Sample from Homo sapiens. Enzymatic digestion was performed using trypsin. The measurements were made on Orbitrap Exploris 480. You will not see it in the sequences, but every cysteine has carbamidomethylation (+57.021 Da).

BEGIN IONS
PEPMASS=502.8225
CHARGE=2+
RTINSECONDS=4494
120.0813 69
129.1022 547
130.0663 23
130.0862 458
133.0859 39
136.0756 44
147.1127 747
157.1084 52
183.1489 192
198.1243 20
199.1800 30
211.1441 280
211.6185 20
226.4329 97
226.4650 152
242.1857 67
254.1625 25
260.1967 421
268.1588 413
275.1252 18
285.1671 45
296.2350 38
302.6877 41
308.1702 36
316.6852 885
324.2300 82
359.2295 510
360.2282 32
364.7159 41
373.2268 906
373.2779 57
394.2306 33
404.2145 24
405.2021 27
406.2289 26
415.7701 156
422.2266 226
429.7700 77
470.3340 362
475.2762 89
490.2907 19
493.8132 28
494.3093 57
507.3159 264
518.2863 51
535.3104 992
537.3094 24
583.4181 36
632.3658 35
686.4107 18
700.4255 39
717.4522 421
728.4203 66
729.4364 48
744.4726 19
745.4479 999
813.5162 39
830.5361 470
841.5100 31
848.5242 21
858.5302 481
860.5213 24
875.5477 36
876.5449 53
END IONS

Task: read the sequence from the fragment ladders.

The neutral mass is 1003.630 Da for the 2+ precursor at m/z 502.8225.

Reading from the C-terminal end, the y series starts at water plus a proton (19.018):
y1 147.1127: +128.0949 = K
y2 260.1967: +113.0840 = L/I
y3 373.2779: +113.0812 = L/I
y4 470.3340: +97.0561 = P
y5 583.4181: +113.0841 = L/I
The gap from the last y ion to the whole peptide (MH+) is 421.22, which corresponds to residues left unassigned

The b ladder begins at 1.007 (a proton) and is read from the N-terminus:
b2 285.1671: +284.1598 = a gap that fits Q + R (order open)
b3 422.2266: +137.0595 = H
b4 535.3104: +113.0838 = L/I
b5 632.3658: +97.0554 = P
b6 745.4479: +113.0821 = L/I
b7 858.5302: +113.0823 = L/I
What is left from the last b ion to MH+ less water: 128.10 = K

These steps get as far as [gap 284.1598]HLPLLK, leaving the gaps open. I and L are not distinguished.

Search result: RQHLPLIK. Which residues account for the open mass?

284.1598 Da is RQ, whose residues add up to 284.160.
Total: 1003.629 Da calculated, 1003.630 Da from the precursor.

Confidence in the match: 0.99
Fragment ions: 745.4479 b6 | 535.3104 b4 | 373.2268 b6^2 | 316.6852 b5^2 | 147.1127 y1 | 129.1022 y1-H2O | 858.5302 b7 | 830.5361 a7 | 130.0862 y1-NH3 | 260.1967 y2 | 717.4522 a6 | 268.1588 b4^2 | 470.3340 y4 | 211.1441 internal LP | 507.3159 a4 | 422.2266 b3 | 183.1489 internal LP-CO | 324.2300 internal LPL | 429.7700 b7^2 | 242.1857 y2-H2O | 728.4203 b6-NH3 | 494.3093 precursor-NH3^2 | 373.2779 y3 | 518.2863 b4-NH3 | 285.1671 b2 | 364.7159 b6-NH3^2 | 308.1702 b5-NH3^2 | 583.4181 y5 | 632.3658 b5 | 394.2306 a3 | 841.5100 b7-NH3 | 493.8132 precursor-H2O^2 | 405.2021 b3-NH3 | 404.2145 b3-H2O